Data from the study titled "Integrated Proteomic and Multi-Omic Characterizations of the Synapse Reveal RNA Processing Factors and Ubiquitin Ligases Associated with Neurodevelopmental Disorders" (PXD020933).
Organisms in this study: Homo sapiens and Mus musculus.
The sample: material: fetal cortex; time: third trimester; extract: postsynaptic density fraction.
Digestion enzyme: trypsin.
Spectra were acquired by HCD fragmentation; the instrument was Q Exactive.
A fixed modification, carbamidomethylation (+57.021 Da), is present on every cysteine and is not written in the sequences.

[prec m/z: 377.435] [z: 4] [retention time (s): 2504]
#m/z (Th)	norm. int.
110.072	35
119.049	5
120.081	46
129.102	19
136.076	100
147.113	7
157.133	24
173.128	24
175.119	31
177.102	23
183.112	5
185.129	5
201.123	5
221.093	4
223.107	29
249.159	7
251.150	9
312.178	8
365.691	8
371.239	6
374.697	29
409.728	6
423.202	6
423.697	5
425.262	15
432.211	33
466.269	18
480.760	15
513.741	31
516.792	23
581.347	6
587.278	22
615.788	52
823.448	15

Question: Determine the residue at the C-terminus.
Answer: Arginine, symbol R.

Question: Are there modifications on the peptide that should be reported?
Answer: Modifications to report: none.

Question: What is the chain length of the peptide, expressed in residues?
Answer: Residues: 11.

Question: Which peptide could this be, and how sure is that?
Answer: IYGFYDECKRR
Assignment confidence: 0.99

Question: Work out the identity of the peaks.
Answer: 120.081: imm F; 136.076: imm Y; 175.119: y1; 221.093: internal YG; 249.159: a2; 365.691: y5-H2O^2; 374.697: y5^2; 423.202: y6-H2O^2; 423.697: y6-NH3^2; 432.211: y6^2; 513.741: y7^2; 587.278: y8^2; 615.788: y9^2